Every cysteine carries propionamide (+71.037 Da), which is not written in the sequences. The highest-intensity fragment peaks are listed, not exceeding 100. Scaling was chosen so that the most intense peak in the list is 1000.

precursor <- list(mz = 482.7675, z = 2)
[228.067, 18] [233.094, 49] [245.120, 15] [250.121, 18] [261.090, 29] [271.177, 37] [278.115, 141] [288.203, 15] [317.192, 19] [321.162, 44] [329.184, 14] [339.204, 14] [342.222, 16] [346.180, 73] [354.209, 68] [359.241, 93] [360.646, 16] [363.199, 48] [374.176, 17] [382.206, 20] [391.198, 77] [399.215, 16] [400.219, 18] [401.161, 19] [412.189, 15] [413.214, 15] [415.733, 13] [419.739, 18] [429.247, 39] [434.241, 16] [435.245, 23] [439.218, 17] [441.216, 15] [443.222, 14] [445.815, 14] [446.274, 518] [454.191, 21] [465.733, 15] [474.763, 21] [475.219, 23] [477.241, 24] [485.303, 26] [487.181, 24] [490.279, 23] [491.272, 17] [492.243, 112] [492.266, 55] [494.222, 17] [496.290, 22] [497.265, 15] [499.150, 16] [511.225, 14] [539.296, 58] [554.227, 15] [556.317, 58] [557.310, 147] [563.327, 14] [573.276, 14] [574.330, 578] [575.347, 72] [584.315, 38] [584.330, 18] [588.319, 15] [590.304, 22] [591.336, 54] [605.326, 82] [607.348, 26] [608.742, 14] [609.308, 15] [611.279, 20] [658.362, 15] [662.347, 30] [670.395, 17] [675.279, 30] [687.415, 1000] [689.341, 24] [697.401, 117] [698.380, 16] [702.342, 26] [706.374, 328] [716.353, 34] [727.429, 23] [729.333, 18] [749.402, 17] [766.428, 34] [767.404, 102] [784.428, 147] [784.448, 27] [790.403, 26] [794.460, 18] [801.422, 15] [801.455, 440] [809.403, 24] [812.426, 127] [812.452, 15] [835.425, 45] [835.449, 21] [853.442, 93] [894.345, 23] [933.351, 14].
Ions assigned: y6 = 687.415 | y5 = 574.330 | y4 = 446.274 | y7 = 801.455 | y7-17 = 784.428 | y5-17 = 557.310 | b2 = 278.115 | y3 = 359.241 | b3 = 391.198 | y5-18 = 556.317 | a3 = 363.199 | y4-17 = 429.247 | y2-17 = 271.177 | b2-17 = 261.090 | b7 = 790.403 | a2 = 250.121 | internal-LQSA = 400.219 | y6-17 = 670.395 | b3-17 = 374.176 | y2 = 288.203 | internal-LQS = 329.184 | internal-NLQS = 443.222
Proposed sequence: YNLQSALR (confidence 99%)
Modified residues: none | Elemental formula: C42H69N13O13 | Calculated monoisotopic mass: 963.5138 Da | Precursor error: +6.9 ppm | Share of listed intensity explained: 56% | Source protein: Contactin-associated protein 1 (CNTNAP1, P78357) | Position in protein: 1011-1018 | Residues whose order the peaks leave open: none

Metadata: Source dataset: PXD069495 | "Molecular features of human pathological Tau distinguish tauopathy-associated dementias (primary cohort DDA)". Sampled organism(s): Homo sapiens. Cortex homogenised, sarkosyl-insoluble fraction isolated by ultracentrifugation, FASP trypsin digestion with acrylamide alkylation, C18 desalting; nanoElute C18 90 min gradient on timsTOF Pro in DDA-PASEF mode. Experimental condition: material: cerebral cortex; clinical group: chronic traumatic encephalopathy; extract: sarkosyl-insoluble fraction. Digestion: trypsin. The data come from timsTOF Pro.